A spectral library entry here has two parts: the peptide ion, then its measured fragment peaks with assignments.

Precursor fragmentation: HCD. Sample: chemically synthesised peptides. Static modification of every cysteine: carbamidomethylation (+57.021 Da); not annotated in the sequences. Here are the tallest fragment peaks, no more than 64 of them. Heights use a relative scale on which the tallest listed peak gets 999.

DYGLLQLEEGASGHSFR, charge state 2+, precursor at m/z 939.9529
```text
175.12[125] y_1
242.15[68] LQ internal
251.10[63] a_2
277.15[57]
279.10[69] b_2
322.19[85] y_2
334.18[35] YGL internal
336.12[634] b_3
355.23[46] LLQ internal
409.22[236] y_3
421.21[202] a_4
449.20[699] b_4
517.27[41]
534.29[106] a_5
544.28[54] b_5-H2O
546.28[104] y_4
560.23[50]
562.29[496] b_5
579.31[59]
595.28[43] y_11++
603.30[227] y_5
612.31[35]
650.31[77] y_12-H2O++
650.80[99] y_12-NH3++
659.31[184] y_12++
672.35[63]
673.31[41] b_6-NH3
678.30[55]
690.34[581]
715.85[510] y_13++
761.37[133] y_7
772.40[179] y_14++
775.43[49] a_7
777.36[64]
786.41[43] b_7-NH3
792.40[81] y_15-NH3++
800.91[529] y_15++
803.43[321] b_7
818.39[696] y_8
839.40[127]
839.90[175]
882.44[368] y_16++
887.93[51]
921.94[52]
922.44[105]
930.95[776] parent-H2O++
932.47[164] b_8
947.43[621] y_9
1058.47[48] y_10-H2O
1061.52[122] b_9
1064.58[50]
1076.47[987] y_10
1118.53[36] b_10
1171.56[39] b_11-H2O
1189.56[999]
1204.60[67]
1276.61[53] b_12
1299.60[79] y_12-H2O
1300.60[124] y_12-NH3
1317.62[783] y_12
1430.70[429] y_13
1470.69[96] b_14
1488.76[57]
1557.72[55] b_15
```
Est. probability: 99%